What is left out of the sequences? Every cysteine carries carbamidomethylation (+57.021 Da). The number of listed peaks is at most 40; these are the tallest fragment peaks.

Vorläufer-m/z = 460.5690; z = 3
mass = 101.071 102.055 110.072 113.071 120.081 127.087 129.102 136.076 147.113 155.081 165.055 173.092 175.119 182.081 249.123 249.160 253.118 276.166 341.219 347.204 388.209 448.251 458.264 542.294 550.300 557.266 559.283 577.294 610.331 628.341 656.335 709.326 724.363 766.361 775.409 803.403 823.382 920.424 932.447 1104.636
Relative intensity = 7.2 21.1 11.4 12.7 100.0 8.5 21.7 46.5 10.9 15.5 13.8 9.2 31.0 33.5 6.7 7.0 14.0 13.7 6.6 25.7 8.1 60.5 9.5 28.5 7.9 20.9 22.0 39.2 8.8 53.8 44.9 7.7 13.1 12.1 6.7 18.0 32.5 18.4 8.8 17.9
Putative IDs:
1. DGVREVFETATR | 0.99
Chemical formula: C58H94N18O21
Monoisotopic mass: 1378.6841 Da
Precursor error: +0.8 ppm
Organism: Nematostella vectensis
Neutral mass: 1378.685 Da
Peak labels: 102.055 is imm E | 120.081 is imm F | 155.081 is int(TA-H2O) | 173.092 is int(TA) | 175.119 is y1 | 276.166 is y2 | 347.204 is y3 | 448.251 is y4 | 557.266 is b5 | 559.283 is y5-H2O | 577.294 is y5 | 628.341 is a6 | 656.335 is b6 | 724.363 is y6 | 775.409 is a7 | 803.403 is b7 | 932.447 is b8

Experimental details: Source organism: Nematostella vectensis. The protease used was trypsin. For these measurements the instrument was Q Exactive. Charge deconvolution was applied to those fragments whose charge was readable.